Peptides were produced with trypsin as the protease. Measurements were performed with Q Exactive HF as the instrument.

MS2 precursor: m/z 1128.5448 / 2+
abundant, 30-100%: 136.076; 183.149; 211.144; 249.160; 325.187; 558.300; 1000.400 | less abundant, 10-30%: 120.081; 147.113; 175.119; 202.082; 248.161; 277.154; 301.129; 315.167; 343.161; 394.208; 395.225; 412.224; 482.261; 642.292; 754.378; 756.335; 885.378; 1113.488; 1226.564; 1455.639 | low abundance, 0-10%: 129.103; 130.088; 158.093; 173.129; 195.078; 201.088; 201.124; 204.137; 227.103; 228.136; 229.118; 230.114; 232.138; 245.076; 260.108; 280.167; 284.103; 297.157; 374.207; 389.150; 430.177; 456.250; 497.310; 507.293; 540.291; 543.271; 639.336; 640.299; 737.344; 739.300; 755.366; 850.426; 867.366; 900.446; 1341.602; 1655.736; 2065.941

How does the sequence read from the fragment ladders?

The neutral mass is 2255.075 Da for the 2+ precursor at m/z 1128.5448.

With water plus a proton (19.018) as the starting point, the y ladder from the C-terminus reads:
y1 147.113: +128.095 = K
y2 248.161: +101.048 = T
y3 395.225: +147.064 = F
y4 482.261: +87.036 = S
y5 642.292: +160.031 = C(+57.02)
y6 756.335: +114.043 = N
y7 885.378: +129.043 = E
y8 1000.400: +115.022 = D
y9 1113.488: +113.088 = L/I
y10 1226.564: +113.076 = L/I
y11 1341.602: +115.038 = D
y12 1455.639: +114.037 = N
The gap from the last y ion to the whole peptide (MH+) is 800.44, which corresponds to an unresolved gap

b series from the N-terminal end, starting value H+ (1.007):
b2 277.154: +276.147 = a gap (could be L/I + Y, in either order)
b3 374.207: +97.053 = P

From b 374.207, y 1455.639 and the neutral mass: 427.24 = an unresolved gap

These steps get as far as (276.147 Da)P(427.24 Da)NDLLDENC[Carbamidomethyl]SFTK, leaving the gaps open. Read L as L or I.

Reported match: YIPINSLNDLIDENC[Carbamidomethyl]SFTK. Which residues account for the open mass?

276.147: YI, 276.147 by calculation
427.24: INSL, 427.243 by calculation
Total: 2255.078 Da calculated, 2255.075 Da from the precursor.

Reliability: secure, 99%
Labelled peaks: 136.08 imm(Y), 325.19 internal PIN, 249.16 a2, 1000.40 y8, 885.38 y7, 277.15 b2, 756.34 y6, 642.29 y5, 482.26 y4, 343.16 internal LND, 1113.49 y9, 315.17 internal INS, 395.23 y3, 1455.64 y12, 1226.56 y10, 120.08 imm(F), 248.16 y2, 147.11 y1, 129.10 y1-H2O, 1341.60 y11, 297.16 internal INS-H2O, 130.09 y1-NH3, 867.37 y7-H2O, 739.30 y6-NH3, 374.21 b3